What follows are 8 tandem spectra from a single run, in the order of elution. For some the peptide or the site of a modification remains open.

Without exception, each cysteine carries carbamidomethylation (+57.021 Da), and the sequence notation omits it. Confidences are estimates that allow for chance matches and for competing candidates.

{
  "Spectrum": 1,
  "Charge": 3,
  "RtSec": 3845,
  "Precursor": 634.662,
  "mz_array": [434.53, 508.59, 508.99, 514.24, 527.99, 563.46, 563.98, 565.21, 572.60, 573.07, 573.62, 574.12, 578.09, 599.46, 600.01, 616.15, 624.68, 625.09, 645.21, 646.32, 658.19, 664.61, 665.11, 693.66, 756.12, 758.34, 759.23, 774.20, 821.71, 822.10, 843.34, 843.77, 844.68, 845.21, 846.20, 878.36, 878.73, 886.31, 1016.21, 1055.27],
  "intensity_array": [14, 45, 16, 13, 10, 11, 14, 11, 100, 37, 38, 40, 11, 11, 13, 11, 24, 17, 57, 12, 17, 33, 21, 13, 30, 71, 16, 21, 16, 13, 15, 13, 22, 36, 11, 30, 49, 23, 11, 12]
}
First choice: RPN[Deamidated]SQGDPYQIASQVLK, 0.65; alternatively RPNSQ[Deamidated]GDPYQIASQVLK, 0.15
Localization is not certain.
Assigned peaks (best match):
b10++	572.60
y7	758.34
y6	645.21
b16++	878.73
b9++	508.59
y5	574.12
b12++	664.61
b7	756.12
y8	886.31
y7 13C	759.23
b15++	821.71
y6 13C	646.32
b9	1016.21

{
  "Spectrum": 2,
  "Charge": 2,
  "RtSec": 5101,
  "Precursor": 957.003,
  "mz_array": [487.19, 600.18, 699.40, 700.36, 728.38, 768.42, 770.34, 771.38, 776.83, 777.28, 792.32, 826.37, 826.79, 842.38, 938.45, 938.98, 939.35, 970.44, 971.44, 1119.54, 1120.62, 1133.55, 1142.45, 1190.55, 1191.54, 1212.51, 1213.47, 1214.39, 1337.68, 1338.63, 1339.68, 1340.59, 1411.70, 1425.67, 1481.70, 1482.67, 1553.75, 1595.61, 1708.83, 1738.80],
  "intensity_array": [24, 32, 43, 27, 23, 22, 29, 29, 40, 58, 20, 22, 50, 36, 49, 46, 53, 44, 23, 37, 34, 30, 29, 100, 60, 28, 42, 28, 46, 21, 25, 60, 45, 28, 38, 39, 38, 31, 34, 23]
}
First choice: FLVAGSFGYQNGALQIAR at M+1, 0.90
PTMs: none
Assigned peaks:
y11	1190.55
y11 13C	1191.54
y16++	826.79
y12	1337.68
y9	970.44
y15++	776.83
y14 13C	1482.67
b15	1553.75
y14	1481.70
y8	842.38
y5	600.18
y10	1133.55
b14	1425.67
y4	487.19
y7	728.38
y9 13C	971.44
y12 13C	1338.63

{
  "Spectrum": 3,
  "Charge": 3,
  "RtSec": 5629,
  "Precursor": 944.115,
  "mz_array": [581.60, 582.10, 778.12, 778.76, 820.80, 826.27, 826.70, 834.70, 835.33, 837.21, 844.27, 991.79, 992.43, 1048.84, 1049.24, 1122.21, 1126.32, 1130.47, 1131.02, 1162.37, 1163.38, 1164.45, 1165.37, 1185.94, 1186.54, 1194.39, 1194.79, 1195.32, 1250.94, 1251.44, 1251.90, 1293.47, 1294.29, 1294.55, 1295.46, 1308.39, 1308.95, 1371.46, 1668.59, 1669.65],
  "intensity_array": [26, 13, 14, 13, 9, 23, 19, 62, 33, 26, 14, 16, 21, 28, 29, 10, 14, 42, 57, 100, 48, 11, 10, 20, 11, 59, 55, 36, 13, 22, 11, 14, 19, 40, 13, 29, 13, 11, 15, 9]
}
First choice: TNNLQYNPVVFENLPEVNAAYDAGR with a sodium ion in place of a proton (+21.982 Da); the site is not settled, 0.40
Assigned peaks:
y11	1162.37
b14++	834.70
y21++	1194.39
y20++	1131.02
y11 13C	1163.38
y19++	1049.24
y23++	1308.39
y11++	581.60
y8	837.21
y22++	1251.44
y18++	992.43
b14	1668.59
b13++	778.12
b10-NH3	1126.32
y15++	844.27
b14 13C	1669.65

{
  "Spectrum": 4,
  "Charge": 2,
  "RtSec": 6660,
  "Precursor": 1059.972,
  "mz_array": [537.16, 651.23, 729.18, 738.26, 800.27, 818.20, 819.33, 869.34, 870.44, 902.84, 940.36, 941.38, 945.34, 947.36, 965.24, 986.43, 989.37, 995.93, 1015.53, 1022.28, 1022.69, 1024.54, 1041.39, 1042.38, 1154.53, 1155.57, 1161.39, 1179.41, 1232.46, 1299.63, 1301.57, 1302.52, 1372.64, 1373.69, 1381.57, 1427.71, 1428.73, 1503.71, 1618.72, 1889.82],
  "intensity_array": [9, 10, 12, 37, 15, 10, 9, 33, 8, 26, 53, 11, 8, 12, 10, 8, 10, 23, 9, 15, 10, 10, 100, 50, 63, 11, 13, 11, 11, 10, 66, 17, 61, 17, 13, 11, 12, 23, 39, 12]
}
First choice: AGWGEN[Deamidated]MAFLTAMSNSFGAR, 0.98
PTMs: deamidation on N6
Assigned peaks:
y10	1041.39
y12	1301.57
y11	1154.53
y13	1372.64
y9	940.36
y10 13C	1042.38
y15	1618.72
y7	738.26
y8	869.34
y17++	902.84
y18++	995.93
y14	1503.71
y12 13C	1302.52
y13 13C	1373.69
b8-H2O	800.27
b13	1381.57
b11-H2O	1161.39
b9-H2O	947.36
b7-H2O	729.18
b12-H2O	1232.46
y9 13C	941.38
b11	1179.41
y11 13C	1155.57
y6	651.23
b9	965.24
y19++	1024.54
b8	818.20
y19-H2O++	1015.53
y5	537.16
y8 13C	870.44

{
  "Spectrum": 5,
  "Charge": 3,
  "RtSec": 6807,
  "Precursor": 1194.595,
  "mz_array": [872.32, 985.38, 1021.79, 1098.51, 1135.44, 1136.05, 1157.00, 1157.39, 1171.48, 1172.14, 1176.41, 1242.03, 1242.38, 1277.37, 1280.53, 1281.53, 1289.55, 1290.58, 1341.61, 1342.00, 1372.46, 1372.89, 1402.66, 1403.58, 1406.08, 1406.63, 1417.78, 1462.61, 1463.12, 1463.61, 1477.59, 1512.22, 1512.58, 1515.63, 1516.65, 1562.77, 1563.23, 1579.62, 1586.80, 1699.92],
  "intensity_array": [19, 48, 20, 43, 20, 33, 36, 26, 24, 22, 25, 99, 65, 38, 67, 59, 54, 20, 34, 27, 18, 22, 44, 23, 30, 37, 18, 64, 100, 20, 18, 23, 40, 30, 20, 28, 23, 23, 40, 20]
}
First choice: DNNLTVLEQAGLNVGFLAYNTQM[Oxidation]APFDKPEVR at M+1, 0.90
PTMs: oxidation on M23
Assigned peaks:
y26++	1463.12
y22++	1242.03
b10	1098.51
y27++	1512.58
y25++	1406.63
y20++	1157.00
y24++	1341.61
y28++	1562.77
y7-H2O	872.32
b27++	1477.59
y12-NH3	1417.78

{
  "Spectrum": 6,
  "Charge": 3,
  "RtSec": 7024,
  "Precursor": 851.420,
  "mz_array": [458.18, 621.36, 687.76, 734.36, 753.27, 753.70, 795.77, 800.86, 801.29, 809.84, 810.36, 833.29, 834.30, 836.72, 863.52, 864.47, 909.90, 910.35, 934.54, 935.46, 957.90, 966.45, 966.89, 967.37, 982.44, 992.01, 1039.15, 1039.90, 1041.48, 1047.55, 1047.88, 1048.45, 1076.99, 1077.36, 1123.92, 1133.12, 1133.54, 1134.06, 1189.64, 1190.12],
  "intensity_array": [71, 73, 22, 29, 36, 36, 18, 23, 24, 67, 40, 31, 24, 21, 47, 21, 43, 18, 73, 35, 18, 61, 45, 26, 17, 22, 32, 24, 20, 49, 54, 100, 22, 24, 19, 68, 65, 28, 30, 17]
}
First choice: TIHN[Deamidated]GIEYADMQMIAEIYGILR, 0.85; alternatively TIHNGIEYADMQ[Deamidated]MIAEIYGILR, 0.05
Localization is not certain.
PTMs: deamidation on N4
Assigned peaks (best match):
b18++	1048.45
y8	934.54
y5	621.36
y4	458.18
b20++	1133.12
b14++	809.84
b17++	966.45
y9	1047.55
y7	863.52
b16++	909.90
b13++	753.27
y8 13C	935.46
b21++	1189.64
y6	734.36
b14-H2O++	800.86
b12++	687.76
b19++	1076.99
b15-H2O++ or b15-NH3++	836.72
y7 13C	864.47
b20-H2O++	1123.92
b9-H2O	982.44

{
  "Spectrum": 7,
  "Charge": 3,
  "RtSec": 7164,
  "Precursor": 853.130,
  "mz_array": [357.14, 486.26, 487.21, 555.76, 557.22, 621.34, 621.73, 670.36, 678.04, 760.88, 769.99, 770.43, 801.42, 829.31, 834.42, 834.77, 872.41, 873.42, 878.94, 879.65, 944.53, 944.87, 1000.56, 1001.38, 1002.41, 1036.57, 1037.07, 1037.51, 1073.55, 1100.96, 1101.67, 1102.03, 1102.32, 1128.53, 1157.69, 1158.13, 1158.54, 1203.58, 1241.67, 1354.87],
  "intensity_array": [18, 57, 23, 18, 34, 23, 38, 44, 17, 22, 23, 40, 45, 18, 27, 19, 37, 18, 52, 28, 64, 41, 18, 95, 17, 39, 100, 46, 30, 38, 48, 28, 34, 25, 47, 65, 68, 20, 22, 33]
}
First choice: TALQN[Deamidated]AASVASLLITTEAMIAELPK, 0.70; alternatively TALQ[Deamidated]NAASVASLLITTEAMIAELPK, 0.15
Localization is not certain.
Assigned peaks (best match):
y9	1001.38
y4	486.26
b18++	878.94
b23++	1157.69
y7	801.42
y6	670.36
b19++	944.87
b21++	1036.57
b22++	1100.96
b13++	621.73
y8	872.41
y5	557.22
y10	1102.32
b17-H2O++	834.42
b12	1128.53
y4 13C	487.21
b16-H2O++	769.99
b13	1241.67
y11	1203.58
a9	829.31
b12-H2O++	555.76
y3	357.14
y8 13C	873.42
y9 13C	1002.41
b14++	678.04

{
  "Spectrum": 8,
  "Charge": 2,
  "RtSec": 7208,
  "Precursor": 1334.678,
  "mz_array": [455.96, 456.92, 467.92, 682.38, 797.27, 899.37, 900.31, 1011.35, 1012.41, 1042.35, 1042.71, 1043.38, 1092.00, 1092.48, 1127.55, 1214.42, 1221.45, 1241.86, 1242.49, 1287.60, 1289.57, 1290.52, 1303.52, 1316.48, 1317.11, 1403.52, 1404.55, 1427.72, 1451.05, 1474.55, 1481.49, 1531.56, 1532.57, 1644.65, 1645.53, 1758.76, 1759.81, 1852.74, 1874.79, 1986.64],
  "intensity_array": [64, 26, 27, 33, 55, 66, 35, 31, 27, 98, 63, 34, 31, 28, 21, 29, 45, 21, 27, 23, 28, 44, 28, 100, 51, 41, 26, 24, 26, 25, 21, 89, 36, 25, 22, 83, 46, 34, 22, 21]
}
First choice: QGWLVPLDN[Deamidated]LGANYDVDDLLPAIR, 0.70; alternatively QGWLVPLDNLGAN[Deamidated]YDVDDLLPAIR, 0.15
Localization is not certain.
Assigned peaks (best match):
y14	1531.56
y4	455.96
y19++	1042.71
y7	797.27
y12	1403.52
y14 13C	1532.57
y6	682.38
y9	1011.35
y11	1289.57
y20++	1092.48
y22++	1242.49
b4-NH3	467.92
y4 13C	456.92
y12 13C	1404.55
y15	1644.65
y13	1474.55
y17	1874.79
y15 13C	1645.53
b18	1986.64

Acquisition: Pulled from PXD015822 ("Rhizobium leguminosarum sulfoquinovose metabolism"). Sample source (organism): Rhizobium cf. leguminosarum. The proteins underwent trypsin digestion. Which instrument and fragmentation? LTQ Orbitrap Elite and CID. Low-resolution MS/MS; allow 0.5 m/z on fragment masses.